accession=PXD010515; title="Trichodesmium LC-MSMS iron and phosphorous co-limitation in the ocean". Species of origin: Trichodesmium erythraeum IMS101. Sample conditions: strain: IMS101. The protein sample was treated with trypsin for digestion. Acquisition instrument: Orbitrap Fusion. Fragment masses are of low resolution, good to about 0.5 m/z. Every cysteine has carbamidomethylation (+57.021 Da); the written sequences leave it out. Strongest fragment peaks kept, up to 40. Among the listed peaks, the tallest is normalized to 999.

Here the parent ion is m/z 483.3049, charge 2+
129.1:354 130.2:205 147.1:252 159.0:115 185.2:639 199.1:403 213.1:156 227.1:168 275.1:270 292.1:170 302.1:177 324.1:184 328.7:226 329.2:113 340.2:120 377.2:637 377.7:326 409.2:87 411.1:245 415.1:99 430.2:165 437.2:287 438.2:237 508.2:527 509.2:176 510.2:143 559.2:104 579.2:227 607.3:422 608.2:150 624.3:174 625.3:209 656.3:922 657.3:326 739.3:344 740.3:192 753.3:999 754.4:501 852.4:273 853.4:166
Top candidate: VLPPEIAVK, probability 99%
Modified residues: none; Elemental formula: C46H80N10O12; Cleavages seen: 5 of 8; From protein: Large ribosomal subunit protein uL6 (rplF, Q110C1); Position in protein: 36-44; Species: Trichodesmium erythraeum; Measured neutral mass: 964.595 Da; Residues the ladder does not order: V1-L2, I6-V8
Fragment assignments: y1 147.1; y4 430.2; y5 559.2; y6 656.3; y6++ 328.7; y7 753.3; y7++ 377.2; b2 213.1; y1-H2O 129.1; b3-H2O 292.1; a2 185.2; y6 iso1 657.3; y7 iso1 754.4